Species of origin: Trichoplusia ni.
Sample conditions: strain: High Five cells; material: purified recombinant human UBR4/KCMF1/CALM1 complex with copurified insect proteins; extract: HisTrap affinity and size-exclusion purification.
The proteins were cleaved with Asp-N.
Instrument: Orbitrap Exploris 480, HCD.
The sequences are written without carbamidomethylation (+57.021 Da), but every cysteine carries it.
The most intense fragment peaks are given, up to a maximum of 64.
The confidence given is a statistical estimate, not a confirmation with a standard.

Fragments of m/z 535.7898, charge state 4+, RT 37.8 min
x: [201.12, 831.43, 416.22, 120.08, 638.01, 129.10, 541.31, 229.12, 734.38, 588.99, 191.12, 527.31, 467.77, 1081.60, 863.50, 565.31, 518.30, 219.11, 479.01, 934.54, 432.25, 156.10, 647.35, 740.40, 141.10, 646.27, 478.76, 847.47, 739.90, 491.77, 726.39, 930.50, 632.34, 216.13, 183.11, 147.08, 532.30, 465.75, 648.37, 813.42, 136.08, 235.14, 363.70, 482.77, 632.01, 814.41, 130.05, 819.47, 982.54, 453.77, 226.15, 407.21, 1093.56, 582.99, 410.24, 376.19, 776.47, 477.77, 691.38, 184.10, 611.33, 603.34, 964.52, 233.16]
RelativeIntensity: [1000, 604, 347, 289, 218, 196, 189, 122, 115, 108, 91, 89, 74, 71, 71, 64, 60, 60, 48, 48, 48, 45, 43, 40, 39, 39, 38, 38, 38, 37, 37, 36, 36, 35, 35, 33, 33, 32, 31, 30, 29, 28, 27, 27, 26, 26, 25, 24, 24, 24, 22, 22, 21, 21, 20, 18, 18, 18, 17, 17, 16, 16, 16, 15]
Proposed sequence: DIFASKKEKYVPSEQRKS [99%]
Theoretical neutral mass: 2139.1324 Da
Bond coverage: 11 of 17
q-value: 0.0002
Source protein: Large ribosomal subunit protein eL6 (LOC113503104, A0A7E5WJ27)
Location: 212-229
Species: Trichoplusia ni
Precursor neutral mass: 2139.130 Da
Residues whose order the peaks leave open: D1-I2, S5-K6, K7-E8, Q15-S18
Peaks accounted for:
120.08,imm. F
136.08,imm. Y
191.12,int(FA-CO)
201.12,a2
216.13,y2-H2O
219.11,int(FA)
229.12,b2
376.19,b3
407.21,y7-H2O++
416.22,y7++
465.75,y8++
478.76,y16++++
479.01,y16++++ isotope
518.30,y4
565.31,y14+++
588.99,y15+++
611.33,y10++
638.01,y16+++
647.35,y5
726.39,int(PSEQRK)
734.38,y6
739.90,y12++
740.40,y12++ isotope
813.42,y7-H2O
814.41,y7-NH3
831.43,y7
847.47,y14++
930.50,y8
1093.56,y9